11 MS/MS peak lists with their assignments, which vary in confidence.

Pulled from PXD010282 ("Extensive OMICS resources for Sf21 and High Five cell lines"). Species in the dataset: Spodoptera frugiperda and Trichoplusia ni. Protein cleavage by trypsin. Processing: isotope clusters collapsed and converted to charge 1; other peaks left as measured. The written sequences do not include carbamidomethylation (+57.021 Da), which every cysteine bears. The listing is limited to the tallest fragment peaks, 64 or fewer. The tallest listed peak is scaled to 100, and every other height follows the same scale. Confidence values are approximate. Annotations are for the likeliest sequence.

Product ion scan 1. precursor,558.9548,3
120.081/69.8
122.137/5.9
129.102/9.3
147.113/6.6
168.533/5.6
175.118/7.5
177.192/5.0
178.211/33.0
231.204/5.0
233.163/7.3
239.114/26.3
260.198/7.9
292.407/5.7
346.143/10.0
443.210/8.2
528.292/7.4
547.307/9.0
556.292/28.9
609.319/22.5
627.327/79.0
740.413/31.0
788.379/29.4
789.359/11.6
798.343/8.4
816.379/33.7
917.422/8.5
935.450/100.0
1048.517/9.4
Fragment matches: 147.11 is y1 | 260.20 is y2 | 547.31 is y5 | 788.38 is y8 | 935.45 is y9 | 239.11 is b2 | 443.21 is b4 | 556.29 is b5 | 627.33 is b6 | 740.41 is b7 | 129.10 is y1-H2O | 609.32 is b6-H2O | 528.29 is a5 | 120.08 is Imm-F
Best hit: THGFLALFSGD(-18.01)TGEIK
Confidence: 45%
Alternative assignments: THGFLALFS(-18.01)GDTGEIK, probability 30%; THGFLALFSGDT(-18.01)GEIK, probability 5%; another sequence or form, probability 20%
Neutral mass: 1673.843 Da

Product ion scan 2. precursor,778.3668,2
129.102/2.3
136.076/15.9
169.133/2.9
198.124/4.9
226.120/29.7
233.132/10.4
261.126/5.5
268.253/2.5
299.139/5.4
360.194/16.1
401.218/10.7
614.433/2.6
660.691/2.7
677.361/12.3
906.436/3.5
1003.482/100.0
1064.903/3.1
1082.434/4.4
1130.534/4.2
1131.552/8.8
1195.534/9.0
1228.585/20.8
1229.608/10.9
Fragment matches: 401.22 is y3 | 677.36 is y5 | 906.44 is y7 | 1003.48 is y8 | 1131.55 is y9 | 1228.59 is y10 | 299.14 is a2 | 198.12 is int. PQ-CO | 226.12 is int. PQ | 261.13 is int. YP | 136.08 is Imm-Y
Best hit: YYPQPNDYIPER as its M+1 isotope
Confidence: 99%
Modifications: none
Chemical formula: C72H99N17O22
Calculated monoisotopic mass: 1553.7151 Da
Bond coverage: 6 of 11
Neutral mass: 1554.719 Da (M+1 peak)

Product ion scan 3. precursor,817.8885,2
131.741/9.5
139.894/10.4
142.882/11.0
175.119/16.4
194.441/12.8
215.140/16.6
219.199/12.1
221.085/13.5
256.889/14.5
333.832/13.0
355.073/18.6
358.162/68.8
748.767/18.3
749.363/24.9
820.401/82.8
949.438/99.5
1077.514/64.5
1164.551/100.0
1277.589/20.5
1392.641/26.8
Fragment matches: 175.12 is y1 | 749.36 is y7 | 820.40 is y8 | 949.44 is y9 | 1077.51 is y10 | 1164.55 is y11 | 1392.64 is y13 | 358.16 is b3 | 215.14 is a2
Best hit: IEDLSQQ(+0.98)ATMAAAER
Confidence: 95%
Modifications: deamidation on Q7
Chemical formula: C66H111N19O27S
Calculated monoisotopic mass: 1633.7618 Da
Bond coverage: 8 of 14
Neutral mass: 1633.762 Da

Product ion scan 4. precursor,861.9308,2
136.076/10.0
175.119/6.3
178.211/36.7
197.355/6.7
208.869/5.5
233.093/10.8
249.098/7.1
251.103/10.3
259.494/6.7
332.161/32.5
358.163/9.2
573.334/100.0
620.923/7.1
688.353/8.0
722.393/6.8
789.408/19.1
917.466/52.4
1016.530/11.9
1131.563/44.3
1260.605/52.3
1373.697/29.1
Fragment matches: 175.12 is y1 | 573.33 is y5 | 688.35 is y6 | 789.41 is y7 | 917.47 is y8 | 1016.53 is y9 | 1131.56 is y10 | 1260.61 is y11 | 1373.70 is y12 | 251.10 is b2 | 233.09 is b2-H2O | 332.16 is b3-H2O | 358.16 is int. LEN(+0.98) | 136.08 is Imm-Y
Best hit: YSVLEN(+0.98)VQTDPTSLR
Confidence: 99%
Modifications: deamidation on N6
Chemical formula: C74H119N19O28
Calculated monoisotopic mass: 1721.8472 Da
Bond coverage: 10 of 14
Neutral mass: 1721.847 Da

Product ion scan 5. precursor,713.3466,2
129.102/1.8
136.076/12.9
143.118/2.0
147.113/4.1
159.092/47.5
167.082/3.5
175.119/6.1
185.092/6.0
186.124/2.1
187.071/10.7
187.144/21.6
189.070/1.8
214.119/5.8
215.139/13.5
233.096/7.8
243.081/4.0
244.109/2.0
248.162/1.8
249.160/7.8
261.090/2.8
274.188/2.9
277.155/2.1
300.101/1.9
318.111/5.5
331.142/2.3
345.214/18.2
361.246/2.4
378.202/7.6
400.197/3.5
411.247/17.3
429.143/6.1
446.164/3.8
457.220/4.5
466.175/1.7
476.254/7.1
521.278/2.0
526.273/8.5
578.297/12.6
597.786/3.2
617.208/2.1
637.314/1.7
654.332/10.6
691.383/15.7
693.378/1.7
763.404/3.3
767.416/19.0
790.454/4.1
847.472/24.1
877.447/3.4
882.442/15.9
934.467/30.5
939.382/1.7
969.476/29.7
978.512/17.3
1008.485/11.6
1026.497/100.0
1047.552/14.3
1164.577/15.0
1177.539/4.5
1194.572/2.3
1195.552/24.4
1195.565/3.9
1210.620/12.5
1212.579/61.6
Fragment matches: 175.12 is y1 | 274.19 is y2 | 411.25 is y3 | 526.27 is y4 | 654.33 is y5 | 767.42 is y6 | 882.44 is y7 | 969.48 is y8 | 1026.50 is y9 | 1212.58 is y10 | 214.12 is b2 | 400.20 is b3 | 457.22 is b4 | 1008.49 is y9-H2O | 1194.57 is y10-H2O | 1195.55 is y10-NH3 | 597.79 is y10-H2O^2 | 186.12 is a2 | 244.11 is int. WG | 331.14 is int. WGS | 446.16 is int. WGSD | 159.09 is Imm-W
Best hit: (+43.01)-GIWGSDLQDHVR
Confidence: 80%
Alternative assignments: another sequence or form, probability 20%
Neutral mass: 1424.679 Da

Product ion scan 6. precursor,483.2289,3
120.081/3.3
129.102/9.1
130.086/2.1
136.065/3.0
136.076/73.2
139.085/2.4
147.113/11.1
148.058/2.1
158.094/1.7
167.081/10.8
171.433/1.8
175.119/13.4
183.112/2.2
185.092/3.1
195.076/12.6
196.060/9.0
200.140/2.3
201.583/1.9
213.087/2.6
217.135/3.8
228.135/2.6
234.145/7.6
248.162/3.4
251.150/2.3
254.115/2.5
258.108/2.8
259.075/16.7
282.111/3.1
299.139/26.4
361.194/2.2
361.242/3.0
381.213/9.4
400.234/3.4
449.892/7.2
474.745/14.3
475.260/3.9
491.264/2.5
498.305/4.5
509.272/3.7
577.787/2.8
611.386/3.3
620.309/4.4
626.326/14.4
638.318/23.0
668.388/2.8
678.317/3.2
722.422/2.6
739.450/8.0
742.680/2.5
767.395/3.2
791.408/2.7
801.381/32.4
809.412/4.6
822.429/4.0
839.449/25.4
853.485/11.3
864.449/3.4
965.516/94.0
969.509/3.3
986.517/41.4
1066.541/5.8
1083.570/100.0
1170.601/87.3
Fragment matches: 175.12 is y1 | 400.23 is y3 | 626.33 is y5 | 839.45 is y7 | 986.52 is y8 | 1083.57 is y9 | 1170.60 is y10 | 158.09 is y1-NH3 | 822.43 is y7-NH3 | 1066.54 is y9-NH3 | 213.09 is b2-CH4SO | 259.08 is b2-H2O | 167.08 is int. SP-H2O | 185.09 is int. SP | 258.11 is int. EQ | 120.08 is Imm-F
Best hit: EM(+15.99)SPFGRPEQPR as its M+1 isotope
Confidence: 90%
Modifications: oxidation on M2
Chemical formula: C61H95N19O20S
Calculated monoisotopic mass: 1445.6721 Da
Bond coverage: 7 of 11
Neutral mass: 1446.665 Da (M+1 peak)

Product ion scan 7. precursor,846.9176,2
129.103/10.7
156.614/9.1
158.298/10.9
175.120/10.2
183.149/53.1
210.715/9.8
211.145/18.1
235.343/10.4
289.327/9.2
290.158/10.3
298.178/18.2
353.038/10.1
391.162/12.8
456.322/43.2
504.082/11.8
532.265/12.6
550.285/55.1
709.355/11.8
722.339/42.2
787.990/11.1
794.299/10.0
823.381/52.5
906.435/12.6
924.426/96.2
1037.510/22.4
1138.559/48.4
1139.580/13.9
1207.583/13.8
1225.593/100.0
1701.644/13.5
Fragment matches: 550.29 is y5 | 722.34 is y7 | 823.38 is y8 | 924.43 is y9 | 1037.51 is y10 | 1138.56 is y11 | 1225.59 is y12 | 129.10 is y1-H2O | 1207.58 is y12-H2O | 709.36 is y14-H2O^2 | 183.15 is int. PL-CO | 211.15 is int. PL | 298.18 is int. PLS
Best hit: GAEPLSTLTTGN(+0.98)SQTSK
Confidence: 90%
Modifications: deamidation on N12
Chemical formula: C69H117N19O30
Calculated monoisotopic mass: 1691.8214 Da
Bond coverage: 7 of 16
Neutral mass: 1691.821 Da

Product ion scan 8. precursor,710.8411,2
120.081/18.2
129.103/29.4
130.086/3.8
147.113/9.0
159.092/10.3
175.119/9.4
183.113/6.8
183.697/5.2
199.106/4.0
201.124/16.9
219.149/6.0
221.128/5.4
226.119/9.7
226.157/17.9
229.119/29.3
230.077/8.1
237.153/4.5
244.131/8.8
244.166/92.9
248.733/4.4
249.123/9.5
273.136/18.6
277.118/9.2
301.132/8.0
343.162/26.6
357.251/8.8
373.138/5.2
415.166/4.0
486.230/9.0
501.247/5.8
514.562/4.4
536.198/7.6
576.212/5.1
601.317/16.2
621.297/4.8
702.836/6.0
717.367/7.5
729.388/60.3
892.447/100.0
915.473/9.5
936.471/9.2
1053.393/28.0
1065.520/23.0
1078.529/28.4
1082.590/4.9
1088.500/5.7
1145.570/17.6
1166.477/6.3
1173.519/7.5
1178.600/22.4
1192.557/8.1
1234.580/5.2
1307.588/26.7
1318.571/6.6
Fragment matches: 147.11 is y1 | 244.17 is y2 | 357.25 is y3 | 601.32 is y5 | 729.39 is y6 | 892.45 is y7 | 1078.53 is y8 | 1192.56 is y9 | 1307.59 is y10 | 229.12 is b2 | 343.16 is b3 | 129.10 is y1-H2O | 130.09 is y1-NH3 | 226.16 is y2-H2O | 201.12 is a2 | 230.08 is int. DN | 273.14 is int. NW-CO | 301.13 is int. NW | 373.14 is int. QN(+0.98)E | 536.20 is int. YQN(+0.98)E | 159.09 is Imm-W
Best hit: LDNWYQN(+0.98)ELPK
Confidence: 95%
Modifications: deamidation on N7
Chemical formula: C65H93N15O21
Calculated monoisotopic mass: 1419.6670 Da
Bond coverage: 9 of 10
Neutral mass: 1419.668 Da

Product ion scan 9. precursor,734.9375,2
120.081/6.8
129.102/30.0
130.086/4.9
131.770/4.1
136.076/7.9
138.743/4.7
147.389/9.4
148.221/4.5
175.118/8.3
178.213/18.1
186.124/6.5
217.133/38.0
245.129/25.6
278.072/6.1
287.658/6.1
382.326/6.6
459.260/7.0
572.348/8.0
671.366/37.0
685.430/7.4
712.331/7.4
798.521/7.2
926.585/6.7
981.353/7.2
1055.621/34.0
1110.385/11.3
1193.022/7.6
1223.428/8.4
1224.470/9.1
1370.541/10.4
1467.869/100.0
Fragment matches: 175.12 is y1 | 459.26 is y5 | 572.35 is y6 | 685.43 is y7 | 798.52 is y8 | 926.59 is y9 | 1055.62 is y10 | 129.10 is a2 | 1467.87 is prec
Best hit: GVAGKEQLLLAAAAR as its M+1 isotope
Confidence: 99%
Modifications: none
Chemical formula: C64H114N20O19
Calculated monoisotopic mass: 1466.8569 Da
Bond coverage: 7 of 14
Neutral mass: 1467.860 Da (M+1 peak)

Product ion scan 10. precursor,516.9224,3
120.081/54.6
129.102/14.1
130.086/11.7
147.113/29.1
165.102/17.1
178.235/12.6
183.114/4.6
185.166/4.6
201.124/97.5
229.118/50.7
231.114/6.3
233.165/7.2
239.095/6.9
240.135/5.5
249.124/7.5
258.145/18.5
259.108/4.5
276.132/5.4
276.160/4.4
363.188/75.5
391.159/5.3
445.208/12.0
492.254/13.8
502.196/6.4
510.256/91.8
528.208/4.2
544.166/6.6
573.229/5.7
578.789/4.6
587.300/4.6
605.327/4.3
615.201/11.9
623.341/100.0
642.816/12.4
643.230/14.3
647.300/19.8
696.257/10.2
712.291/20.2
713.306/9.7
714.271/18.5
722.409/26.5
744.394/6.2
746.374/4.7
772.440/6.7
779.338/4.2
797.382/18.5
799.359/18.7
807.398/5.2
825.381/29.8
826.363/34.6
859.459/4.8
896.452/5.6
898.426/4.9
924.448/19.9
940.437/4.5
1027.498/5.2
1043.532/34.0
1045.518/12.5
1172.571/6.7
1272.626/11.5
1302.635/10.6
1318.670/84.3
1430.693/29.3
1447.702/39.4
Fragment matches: 147.11 is y1 | 363.19 is y3 | 510.26 is y4 | 623.34 is y5 | 722.41 is y6 | 1045.52 is y9 | 229.12 is b2 | 643.23 is b5 | 714.27 is b6 | 129.10 is y1-H2O | 130.09 is y1-NH3 | 258.15 is y2-H2O | 605.33 is y5-H2O | 1027.50 is y9-H2O | 1302.64 is y11-H2O | 696.26 is b6-H2O | 201.12 is a2 | 544.17 is int. EFQD(+23.96) | 120.08 is Imm-F
Best hit: VEFQDALVLFSEK plus an aluminium ion in place of three protons (+23.958 Da), site not determined
Confidence: 90%
Neutral mass: 1547.745 Da

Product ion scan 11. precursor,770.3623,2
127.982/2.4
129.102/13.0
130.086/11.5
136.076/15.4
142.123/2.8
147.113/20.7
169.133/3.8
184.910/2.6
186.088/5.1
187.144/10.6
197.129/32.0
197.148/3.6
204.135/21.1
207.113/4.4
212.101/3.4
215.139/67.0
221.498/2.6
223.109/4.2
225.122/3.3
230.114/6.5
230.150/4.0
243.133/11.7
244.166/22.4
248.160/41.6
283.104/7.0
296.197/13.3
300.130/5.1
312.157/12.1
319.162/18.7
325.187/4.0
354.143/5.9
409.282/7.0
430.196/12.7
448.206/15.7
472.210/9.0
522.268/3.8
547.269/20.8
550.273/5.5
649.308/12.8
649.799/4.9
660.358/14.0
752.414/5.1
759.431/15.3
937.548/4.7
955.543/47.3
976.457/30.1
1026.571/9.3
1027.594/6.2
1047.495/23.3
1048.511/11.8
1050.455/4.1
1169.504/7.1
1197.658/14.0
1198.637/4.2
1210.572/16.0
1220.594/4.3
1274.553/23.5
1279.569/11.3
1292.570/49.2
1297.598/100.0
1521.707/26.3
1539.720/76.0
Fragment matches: 147.11 is y1 | 248.16 is y2 | 472.21 is y4 | 976.46 is y8 | 1047.50 is y9 | 1210.57 is y10 | 1297.60 is y11 | 649.31 is y11^2 | 243.13 is b2 | 1292.57 is b11 | 129.10 is y1-H2O | 130.09 is y1-NH3 | 230.15 is y2-H2O | 1279.57 is y11-H2O | 225.12 is b2-H2O | 312.16 is b3-H2O | 1274.55 is b11-H2O | 215.14 is a2 | 1539.72 is prec | 136.08 is Imm-Y
Best hit: EISYAYEVLSDTK and a sodium ion in place of a proton (+21.982 Da), position not fixed by the fragments
Confidence: 90%
Neutral mass: 1538.710 Da